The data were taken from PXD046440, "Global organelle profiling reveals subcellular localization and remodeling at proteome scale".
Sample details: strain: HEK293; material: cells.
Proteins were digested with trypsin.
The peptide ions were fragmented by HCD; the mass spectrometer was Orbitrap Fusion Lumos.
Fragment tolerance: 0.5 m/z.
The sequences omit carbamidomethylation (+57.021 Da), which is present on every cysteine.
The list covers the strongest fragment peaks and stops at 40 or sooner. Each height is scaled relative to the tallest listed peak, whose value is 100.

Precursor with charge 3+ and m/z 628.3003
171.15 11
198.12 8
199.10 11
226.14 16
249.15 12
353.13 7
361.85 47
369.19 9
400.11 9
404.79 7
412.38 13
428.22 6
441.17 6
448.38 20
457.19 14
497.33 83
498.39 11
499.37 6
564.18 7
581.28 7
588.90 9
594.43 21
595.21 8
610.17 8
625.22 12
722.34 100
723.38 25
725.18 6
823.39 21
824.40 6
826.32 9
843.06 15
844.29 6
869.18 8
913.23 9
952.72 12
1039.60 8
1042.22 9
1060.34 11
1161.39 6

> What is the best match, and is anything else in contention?
1) TPGNGDGGSTSETPQPPRK, 0.99

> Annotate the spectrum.
  400.11 y3
  497.33 y4
  249.15 y4++
  625.22 y5
  722.34 y6
  361.85 y6++
  823.39 y7
  412.38 y7++
  1039.60 y9
  843.06 y17++
  199.10 b2
  1060.34 b12
  1161.39 b13
  869.18 b18++
  353.13 b4-NH3
  725.18 b9-H2O
  826.32 b10-H2O
  913.23 b11-H2O
  457.19 b11-H2O++
  171.15 a2
  498.39 y4 M+1
  723.38 y6 M+1
  824.40 y7 M+1